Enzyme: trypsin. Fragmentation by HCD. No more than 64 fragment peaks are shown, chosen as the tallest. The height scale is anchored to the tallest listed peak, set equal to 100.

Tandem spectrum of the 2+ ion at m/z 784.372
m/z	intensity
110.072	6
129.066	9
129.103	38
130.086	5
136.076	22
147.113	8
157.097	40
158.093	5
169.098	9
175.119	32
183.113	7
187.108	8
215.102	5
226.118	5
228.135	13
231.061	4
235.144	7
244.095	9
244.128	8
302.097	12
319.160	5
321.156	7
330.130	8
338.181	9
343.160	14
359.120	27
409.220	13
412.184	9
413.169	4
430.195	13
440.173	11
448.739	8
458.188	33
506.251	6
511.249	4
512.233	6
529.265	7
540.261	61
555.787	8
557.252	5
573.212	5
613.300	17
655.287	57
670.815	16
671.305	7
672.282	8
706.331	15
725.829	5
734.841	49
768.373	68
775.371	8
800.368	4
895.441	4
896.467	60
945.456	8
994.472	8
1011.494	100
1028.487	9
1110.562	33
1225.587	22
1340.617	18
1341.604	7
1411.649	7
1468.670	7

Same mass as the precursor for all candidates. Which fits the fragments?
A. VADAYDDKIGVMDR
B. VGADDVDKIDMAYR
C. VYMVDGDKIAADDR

It is B, VGADDVDKIDMAYR.

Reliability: 0.99
What each peak is:
129.066 GA internal
129.103 a2
136.076 imm Y
157.097 b2
158.093 y1-NH3
175.119 y1
187.108 DV-CO internal
215.102 DV internal
228.135 b3
231.061 DD internal
244.095 GAD internal
244.128 DK internal
302.097 ADD internal
321.156 y2-NH3
330.130 DDV internal
338.181 y2
343.160 b4
359.120 GADD internal
409.220 y3
430.195 a5
448.739 y7(2+)
458.188 b5
506.251 y8(2+)
529.265 a6
540.261 y4
555.787 y9(2+)
557.252 b6
613.300 y10(2+)
655.287 y5
670.815 y11(2+)
672.282 b7
706.331 y12(2+)
734.841 y13(2+)
768.373 y6
775.371 parent-H2O(2+)
896.467 y7
994.472 y8-NH3
1011.494 y8
1028.487 b10
1110.562 y9
1225.587 y10
1340.617 y11
1411.649 y12
1468.670 y13